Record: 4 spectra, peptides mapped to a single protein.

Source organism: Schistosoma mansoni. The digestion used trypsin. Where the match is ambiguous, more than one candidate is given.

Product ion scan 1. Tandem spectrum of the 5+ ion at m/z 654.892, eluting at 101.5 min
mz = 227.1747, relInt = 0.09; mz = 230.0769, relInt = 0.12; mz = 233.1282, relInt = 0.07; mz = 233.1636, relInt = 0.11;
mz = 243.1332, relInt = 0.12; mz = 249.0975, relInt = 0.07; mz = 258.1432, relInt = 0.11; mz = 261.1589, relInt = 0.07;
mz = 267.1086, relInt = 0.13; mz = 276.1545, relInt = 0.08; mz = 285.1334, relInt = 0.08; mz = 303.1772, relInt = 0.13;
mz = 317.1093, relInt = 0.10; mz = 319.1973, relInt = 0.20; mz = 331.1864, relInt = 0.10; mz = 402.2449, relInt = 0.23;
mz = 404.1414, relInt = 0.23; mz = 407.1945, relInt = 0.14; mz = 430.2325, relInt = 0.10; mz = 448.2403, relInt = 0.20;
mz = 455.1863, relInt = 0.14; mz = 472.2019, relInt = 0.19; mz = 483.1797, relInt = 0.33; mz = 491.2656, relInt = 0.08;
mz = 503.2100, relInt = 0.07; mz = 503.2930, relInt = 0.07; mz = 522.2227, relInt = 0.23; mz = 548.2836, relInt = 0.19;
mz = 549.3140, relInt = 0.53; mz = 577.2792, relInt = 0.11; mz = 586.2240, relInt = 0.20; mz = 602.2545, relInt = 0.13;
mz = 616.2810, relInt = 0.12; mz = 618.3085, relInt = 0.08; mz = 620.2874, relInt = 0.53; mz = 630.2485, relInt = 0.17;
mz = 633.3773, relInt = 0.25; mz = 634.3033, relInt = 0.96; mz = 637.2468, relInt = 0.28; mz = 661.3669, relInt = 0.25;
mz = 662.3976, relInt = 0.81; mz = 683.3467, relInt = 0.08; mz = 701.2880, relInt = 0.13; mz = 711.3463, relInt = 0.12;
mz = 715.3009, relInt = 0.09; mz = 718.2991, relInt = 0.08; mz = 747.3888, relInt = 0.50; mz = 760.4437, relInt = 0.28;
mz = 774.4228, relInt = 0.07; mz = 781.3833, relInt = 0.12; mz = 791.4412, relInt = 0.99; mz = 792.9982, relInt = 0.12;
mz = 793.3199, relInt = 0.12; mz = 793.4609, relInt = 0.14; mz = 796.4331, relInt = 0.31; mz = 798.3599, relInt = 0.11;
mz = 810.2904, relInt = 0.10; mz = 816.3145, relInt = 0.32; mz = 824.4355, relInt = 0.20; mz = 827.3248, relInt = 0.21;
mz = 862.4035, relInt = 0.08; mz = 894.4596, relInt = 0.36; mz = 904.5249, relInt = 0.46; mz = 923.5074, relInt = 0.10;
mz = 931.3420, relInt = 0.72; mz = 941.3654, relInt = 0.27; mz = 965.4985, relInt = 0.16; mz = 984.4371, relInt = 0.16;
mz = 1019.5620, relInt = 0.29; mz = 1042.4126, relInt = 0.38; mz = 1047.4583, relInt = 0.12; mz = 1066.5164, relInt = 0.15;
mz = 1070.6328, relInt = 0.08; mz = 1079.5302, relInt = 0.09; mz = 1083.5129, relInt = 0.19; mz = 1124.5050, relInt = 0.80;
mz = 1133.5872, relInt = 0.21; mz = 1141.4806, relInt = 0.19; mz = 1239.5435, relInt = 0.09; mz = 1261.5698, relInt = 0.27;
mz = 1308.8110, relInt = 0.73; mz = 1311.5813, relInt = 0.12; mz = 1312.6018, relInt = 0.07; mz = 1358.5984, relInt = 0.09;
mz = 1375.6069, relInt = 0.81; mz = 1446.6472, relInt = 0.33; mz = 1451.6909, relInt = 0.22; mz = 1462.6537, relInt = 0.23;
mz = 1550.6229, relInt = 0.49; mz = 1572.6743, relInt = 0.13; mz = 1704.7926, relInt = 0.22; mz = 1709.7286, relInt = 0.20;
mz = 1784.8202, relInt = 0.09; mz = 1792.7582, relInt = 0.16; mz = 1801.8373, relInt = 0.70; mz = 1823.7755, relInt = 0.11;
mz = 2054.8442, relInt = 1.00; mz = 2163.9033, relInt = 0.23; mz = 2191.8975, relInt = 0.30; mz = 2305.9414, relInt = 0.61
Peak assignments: 319.1973 -> y3, 430.2325 -> y4-H2O, 448.2403 -> y4, 455.1863 -> a4, 483.1797 -> b4, 577.2792 -> y5, 602.2545 -> a5, 620.2874 -> PNRHD internal, 630.2485 -> b5, 634.3033 -> y6, 701.2880 -> b6, 718.2991 -> b12²⁺, 747.3888 -> y7, 792.9982 -> b20³⁺, 816.3145 -> b7, 894.4596 -> y8, 931.3420 -> b8, 965.4985 -> y9, 1079.5302 -> y10, 1312.6018 -> y23-NH3²⁺, 1550.6229 -> b13, 1792.7582 -> b15, 2054.8442 -> b17, 2163.9033 -> a18, 2191.8975 -> b18, 2305.9414 -> b19
Match: DTEHFADDPNRHDIEFDHNAFLGEETAK
Confidence in the match: 0.99

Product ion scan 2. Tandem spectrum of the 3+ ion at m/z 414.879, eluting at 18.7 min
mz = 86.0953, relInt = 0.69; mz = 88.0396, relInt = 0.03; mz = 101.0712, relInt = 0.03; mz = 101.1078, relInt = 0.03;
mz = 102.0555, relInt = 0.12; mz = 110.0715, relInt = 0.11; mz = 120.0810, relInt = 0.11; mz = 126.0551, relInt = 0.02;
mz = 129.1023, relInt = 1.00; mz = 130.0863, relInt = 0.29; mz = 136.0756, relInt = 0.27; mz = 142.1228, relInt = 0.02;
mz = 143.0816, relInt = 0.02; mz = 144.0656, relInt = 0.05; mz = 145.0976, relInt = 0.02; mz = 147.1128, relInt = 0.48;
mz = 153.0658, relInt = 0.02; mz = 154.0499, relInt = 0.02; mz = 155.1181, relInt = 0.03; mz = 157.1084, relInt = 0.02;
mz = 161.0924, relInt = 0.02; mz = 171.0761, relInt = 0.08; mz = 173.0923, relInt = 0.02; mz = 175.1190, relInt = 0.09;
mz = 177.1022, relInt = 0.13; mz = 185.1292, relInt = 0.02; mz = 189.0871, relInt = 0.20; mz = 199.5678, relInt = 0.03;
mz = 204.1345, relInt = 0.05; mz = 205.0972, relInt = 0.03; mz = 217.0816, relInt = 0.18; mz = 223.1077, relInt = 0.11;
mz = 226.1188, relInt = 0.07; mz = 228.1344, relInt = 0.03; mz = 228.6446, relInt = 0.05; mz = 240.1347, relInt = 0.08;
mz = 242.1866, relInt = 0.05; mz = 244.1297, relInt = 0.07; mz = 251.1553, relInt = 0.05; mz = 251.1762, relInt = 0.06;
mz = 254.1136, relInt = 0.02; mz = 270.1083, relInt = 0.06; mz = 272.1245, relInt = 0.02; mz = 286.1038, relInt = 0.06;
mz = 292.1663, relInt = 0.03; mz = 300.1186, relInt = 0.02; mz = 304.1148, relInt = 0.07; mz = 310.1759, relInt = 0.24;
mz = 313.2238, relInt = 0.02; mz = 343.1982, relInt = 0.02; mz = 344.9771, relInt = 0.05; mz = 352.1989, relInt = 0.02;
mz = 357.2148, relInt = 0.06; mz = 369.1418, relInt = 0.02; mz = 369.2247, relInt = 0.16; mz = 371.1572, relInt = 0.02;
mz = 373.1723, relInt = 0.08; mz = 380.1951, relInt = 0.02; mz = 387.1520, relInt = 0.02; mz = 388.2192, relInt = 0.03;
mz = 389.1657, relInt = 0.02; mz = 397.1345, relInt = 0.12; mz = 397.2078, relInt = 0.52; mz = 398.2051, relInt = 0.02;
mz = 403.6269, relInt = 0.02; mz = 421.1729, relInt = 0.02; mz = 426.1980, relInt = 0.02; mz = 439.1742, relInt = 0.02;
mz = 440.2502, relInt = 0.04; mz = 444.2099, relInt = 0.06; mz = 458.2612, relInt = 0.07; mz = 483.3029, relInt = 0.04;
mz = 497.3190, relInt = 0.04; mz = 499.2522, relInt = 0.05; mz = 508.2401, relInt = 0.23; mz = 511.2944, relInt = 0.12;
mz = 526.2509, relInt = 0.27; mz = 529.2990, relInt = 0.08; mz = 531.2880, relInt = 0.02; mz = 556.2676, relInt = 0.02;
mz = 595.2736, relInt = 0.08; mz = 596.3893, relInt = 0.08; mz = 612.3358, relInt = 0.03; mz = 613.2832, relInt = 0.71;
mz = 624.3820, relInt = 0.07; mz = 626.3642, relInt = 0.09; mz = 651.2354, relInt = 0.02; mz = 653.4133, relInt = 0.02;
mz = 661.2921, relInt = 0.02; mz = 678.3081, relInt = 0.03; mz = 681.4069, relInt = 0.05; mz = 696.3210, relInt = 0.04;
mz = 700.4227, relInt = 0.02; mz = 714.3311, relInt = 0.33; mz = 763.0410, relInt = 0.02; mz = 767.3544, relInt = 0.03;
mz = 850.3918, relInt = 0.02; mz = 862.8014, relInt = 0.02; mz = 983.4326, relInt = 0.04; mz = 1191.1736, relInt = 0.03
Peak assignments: 86.0953 -> immonium L/I, 88.0396 -> immonium D, 101.1078 -> immonium K, 102.0555 -> immonium E, 129.1023 -> y1-H2O, 130.0863 -> y1-NH3, 136.0756 -> immonium Y, 145.0976 -> TA-CO internal, 147.1128 -> y1, 161.0924 -> TS-CO internal, 171.0761 -> TS-H2O internal, 173.0923 -> TA internal, 189.0871 -> TS internal, 217.0816 -> DT internal, 242.1866 -> b2, 244.1297 -> KD internal, 286.1038 -> SES-H2O internal, 292.1663 -> y2-H2O, 304.1148 -> SES internal, 310.1759 -> y2, 357.2148 -> b3, 389.1657 -> DTAT internal, 397.2078 -> y3, 440.2502 -> b4-H2O, 458.2612 -> b4, 508.2401 -> y4-H2O, 526.2509 -> y4, 529.2990 -> b5, 556.2676 -> y10-H2O²⁺, 595.2736 -> y5-H2O, 612.3358 -> b6-H2O, 613.2832 -> y5, 696.3210 -> y6-H2O, 714.3311 -> y6, 767.3544 -> y7-H2O, 983.4326 -> y9-H2O
Match: LKDTATSESYK
Confidence in the match: 0.99

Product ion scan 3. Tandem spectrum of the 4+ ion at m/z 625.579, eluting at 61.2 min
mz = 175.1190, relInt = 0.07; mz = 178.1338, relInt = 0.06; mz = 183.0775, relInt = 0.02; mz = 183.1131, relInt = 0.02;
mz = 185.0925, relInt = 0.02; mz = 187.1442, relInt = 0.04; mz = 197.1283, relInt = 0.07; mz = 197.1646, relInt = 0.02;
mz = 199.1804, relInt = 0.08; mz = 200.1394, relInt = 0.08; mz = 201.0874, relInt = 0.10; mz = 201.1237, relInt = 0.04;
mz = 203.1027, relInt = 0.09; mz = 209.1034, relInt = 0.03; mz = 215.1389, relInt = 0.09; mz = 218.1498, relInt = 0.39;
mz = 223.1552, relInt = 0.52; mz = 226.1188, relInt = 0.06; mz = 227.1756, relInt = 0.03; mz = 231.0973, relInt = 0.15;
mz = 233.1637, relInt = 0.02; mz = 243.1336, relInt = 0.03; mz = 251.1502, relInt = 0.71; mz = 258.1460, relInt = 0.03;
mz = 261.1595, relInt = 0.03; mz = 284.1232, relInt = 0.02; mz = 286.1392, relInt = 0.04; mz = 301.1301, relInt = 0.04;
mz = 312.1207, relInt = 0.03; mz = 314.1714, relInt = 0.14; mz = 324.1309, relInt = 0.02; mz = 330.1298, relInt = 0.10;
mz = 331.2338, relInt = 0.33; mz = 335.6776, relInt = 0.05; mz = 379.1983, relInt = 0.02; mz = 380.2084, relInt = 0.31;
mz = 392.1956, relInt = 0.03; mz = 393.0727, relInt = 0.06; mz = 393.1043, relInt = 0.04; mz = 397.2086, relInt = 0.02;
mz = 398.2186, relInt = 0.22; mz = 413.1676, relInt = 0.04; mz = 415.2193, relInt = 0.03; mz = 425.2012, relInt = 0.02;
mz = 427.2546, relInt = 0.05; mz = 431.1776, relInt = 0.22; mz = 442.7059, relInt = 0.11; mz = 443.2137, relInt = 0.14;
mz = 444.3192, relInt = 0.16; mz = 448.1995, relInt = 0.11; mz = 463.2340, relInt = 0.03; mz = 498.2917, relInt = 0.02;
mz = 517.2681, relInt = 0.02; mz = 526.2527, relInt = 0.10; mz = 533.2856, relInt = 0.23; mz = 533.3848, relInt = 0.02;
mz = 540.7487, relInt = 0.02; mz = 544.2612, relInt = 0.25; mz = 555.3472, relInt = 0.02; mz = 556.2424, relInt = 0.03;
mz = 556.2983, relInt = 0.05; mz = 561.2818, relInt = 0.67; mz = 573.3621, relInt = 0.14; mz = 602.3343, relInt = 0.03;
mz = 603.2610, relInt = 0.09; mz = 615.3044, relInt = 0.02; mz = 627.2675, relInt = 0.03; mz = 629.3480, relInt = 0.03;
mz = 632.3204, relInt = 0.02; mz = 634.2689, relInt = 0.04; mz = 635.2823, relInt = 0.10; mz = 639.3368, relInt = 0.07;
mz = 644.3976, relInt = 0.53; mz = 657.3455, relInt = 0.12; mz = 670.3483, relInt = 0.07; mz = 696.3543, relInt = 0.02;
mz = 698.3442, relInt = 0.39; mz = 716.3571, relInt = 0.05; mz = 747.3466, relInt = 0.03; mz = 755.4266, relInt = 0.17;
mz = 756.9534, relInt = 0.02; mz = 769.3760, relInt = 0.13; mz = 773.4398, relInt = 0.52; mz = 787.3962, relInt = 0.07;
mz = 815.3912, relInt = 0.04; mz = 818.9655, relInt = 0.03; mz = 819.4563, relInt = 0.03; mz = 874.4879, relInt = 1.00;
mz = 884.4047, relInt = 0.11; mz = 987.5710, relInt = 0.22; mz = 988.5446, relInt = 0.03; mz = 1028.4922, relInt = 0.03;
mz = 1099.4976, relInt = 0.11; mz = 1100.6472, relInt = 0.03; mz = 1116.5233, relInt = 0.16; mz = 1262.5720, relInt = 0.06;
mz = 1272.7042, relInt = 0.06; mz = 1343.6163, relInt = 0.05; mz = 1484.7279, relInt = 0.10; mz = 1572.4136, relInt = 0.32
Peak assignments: 183.0775 -> EA-H2O internal, 187.1442 -> LT-CO internal, 197.1283 -> LT-H2O internal, 199.1804 -> LL-CO internal, 200.1394 -> y2-H2O, 201.0874 -> EA internal, 201.1237 -> y2-NH3, 203.1027 -> TE-CO internal, 209.1034 -> HA internal, 215.1389 -> LT internal, 218.1498 -> y2, 223.1552 -> a2, 227.1756 -> LL internal, 231.0973 -> TE internal, 233.1637 -> LF-CO internal, 243.1336 -> EI internal, 251.1502 -> b2, 261.1595 -> LF internal, 286.1392 -> DGL internal, 301.1301 -> YH internal, 312.1207 -> EAE-H2O internal, 314.1714 -> AEI internal, 324.1309 -> HAD internal, 330.1298 -> EAE internal, 331.2338 -> y3, 380.2084 -> b3-H2O, 398.2186 -> b3, 415.2193 -> LTEA internal, 427.2546 -> AEII internal, 431.1776 -> TEAE internal, 442.7059 -> b7²⁺, 443.2137 -> EAEI internal, 444.3192 -> y4, 448.1995 -> FYH internal, 533.2856 -> a4, 555.3472 -> y5-H2O, 561.2818 -> b4, 573.3621 -> y5, 644.3976 -> y6, 670.3483 -> a5, 698.3442 -> b5, 755.4266 -> y7-H2O, 769.3760 -> b6, 773.4398 -> y7, 874.4879 -> y8, 884.4047 -> b7, 987.5710 -> y9, 1028.4922 -> b18²⁺, 1099.4976 -> b9, 1100.6472 -> y10, 1272.7042 -> y12
Match: HLFYHADTNKDGLLTEAEIIAK
Confidence in the match: 0.99

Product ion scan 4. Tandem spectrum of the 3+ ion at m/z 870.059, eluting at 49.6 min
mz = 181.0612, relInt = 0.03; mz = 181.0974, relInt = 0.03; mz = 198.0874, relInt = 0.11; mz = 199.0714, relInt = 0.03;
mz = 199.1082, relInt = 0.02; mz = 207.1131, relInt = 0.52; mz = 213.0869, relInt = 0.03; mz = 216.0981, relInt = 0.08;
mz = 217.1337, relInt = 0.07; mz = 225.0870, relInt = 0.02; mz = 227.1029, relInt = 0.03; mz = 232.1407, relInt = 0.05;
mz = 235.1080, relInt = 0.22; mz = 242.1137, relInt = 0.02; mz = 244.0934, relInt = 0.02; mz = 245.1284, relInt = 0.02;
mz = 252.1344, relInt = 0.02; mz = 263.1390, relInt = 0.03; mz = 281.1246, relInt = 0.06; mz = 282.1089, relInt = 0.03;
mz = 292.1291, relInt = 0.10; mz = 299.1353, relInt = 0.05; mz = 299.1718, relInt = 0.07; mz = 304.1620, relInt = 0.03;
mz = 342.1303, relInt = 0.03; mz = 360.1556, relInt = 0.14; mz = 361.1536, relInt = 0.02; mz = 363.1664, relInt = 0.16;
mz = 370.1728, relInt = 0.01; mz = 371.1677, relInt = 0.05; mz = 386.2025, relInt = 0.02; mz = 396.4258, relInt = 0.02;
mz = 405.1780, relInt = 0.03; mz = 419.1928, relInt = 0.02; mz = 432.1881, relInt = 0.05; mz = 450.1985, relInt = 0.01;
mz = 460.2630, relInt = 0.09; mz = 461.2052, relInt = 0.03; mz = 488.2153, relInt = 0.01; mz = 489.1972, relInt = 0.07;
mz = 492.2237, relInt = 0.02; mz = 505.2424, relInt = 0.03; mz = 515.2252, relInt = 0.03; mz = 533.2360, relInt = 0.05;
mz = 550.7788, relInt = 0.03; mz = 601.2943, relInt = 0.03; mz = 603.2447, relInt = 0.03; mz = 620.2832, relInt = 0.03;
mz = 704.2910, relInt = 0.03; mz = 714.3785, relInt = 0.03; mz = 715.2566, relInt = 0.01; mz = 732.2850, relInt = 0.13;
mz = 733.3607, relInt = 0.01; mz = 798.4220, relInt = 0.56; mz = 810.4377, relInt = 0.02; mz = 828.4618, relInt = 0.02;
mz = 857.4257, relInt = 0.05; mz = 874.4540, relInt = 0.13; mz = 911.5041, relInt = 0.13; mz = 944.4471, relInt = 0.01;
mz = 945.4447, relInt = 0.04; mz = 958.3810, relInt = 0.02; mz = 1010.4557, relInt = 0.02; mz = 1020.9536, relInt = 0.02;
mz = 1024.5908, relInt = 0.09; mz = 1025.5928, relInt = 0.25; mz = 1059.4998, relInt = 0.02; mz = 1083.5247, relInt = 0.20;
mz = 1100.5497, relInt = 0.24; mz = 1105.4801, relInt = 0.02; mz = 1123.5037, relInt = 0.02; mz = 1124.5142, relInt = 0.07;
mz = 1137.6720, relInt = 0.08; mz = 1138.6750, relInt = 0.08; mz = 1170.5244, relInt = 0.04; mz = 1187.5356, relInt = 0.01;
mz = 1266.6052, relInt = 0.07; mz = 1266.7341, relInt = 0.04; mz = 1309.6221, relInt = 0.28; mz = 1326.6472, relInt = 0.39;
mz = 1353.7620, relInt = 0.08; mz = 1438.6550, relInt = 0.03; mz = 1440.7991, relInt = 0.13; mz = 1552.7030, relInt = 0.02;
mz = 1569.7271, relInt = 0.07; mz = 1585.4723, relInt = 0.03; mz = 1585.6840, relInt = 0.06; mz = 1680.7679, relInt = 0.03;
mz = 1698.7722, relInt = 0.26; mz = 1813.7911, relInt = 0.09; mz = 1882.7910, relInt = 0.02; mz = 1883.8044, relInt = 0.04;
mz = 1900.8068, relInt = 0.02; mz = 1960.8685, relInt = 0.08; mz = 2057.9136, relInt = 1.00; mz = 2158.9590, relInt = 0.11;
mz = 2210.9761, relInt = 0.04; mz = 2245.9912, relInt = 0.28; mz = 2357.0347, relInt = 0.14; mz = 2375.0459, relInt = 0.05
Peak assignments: 181.0974 -> TP-H2O internal, 198.0874 -> QS-H2O internal, 199.1082 -> TP internal, 207.1131 -> a2, 216.0981 -> QS internal, 217.1337 -> PF-CO internal, 227.1029 -> EP internal, 235.1080 -> b2, 244.0934 -> EN internal, 245.1284 -> PF internal, 292.1291 -> YQ internal, 304.1620 -> y2, 360.1556 -> PFD internal, 363.1664 -> b3, 432.1881 -> b4-H2O, 450.1985 -> b4, 460.2630 -> y3, 461.2052 -> TPFD internal, 489.1972 -> PFDE internal, 533.2360 -> b5-H2O, 550.7788 -> y8²⁺, 603.2447 -> PFDEN internal, 732.2850 -> PFDENE internal, 857.4257 -> y6-NH3, 874.4540 -> y6, 1020.9536 -> y16-NH3²⁺, 1083.5247 -> y8-NH3, 1100.5497 -> y8, 1123.5037 -> y18²⁺, 1187.5356 -> y19²⁺, 1309.6221 -> y10-NH3, 1326.6472 -> y10, 1438.6550 -> y11-NH3, 1552.7030 -> y12-NH3, 1569.7271 -> y12, 1680.7679 -> y13-H2O, 1698.7722 -> y13, 1813.7911 -> y14, 1960.8685 -> y15, 2057.9136 -> y16, 2158.9590 -> y17, 2245.9912 -> y18, 2357.0347 -> y19-NH3
Match: AYQSTPFDENEPEPEWVERER
Confidence in the match: 0.99
Likely interfering peptide: NALSSQIIIPQNQVGR/2 at m/z 869.49, with 232.1407 -> y2, 299.1718 -> b3, 386.2025 -> b4, 601.2943 -> b6, 714.3785 -> b7, 798.4220 -> y7, 911.5041 -> y8, 1024.5908 -> y9, 1137.6720 -> y10

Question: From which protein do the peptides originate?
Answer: Reticulocalbin-3 (A0A3Q0KPD3).

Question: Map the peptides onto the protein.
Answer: DTEHFADDPNRHDIEFDHNAFLGEETAK (32-59), LKDTATSESYK (141-151), AYQSTPFDENEPEPEWVERER (221-241), HLFYHADTNKDGLLTEAEIIAK (279-300).

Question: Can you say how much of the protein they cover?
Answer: That is 82 of 322 residues, so 25%.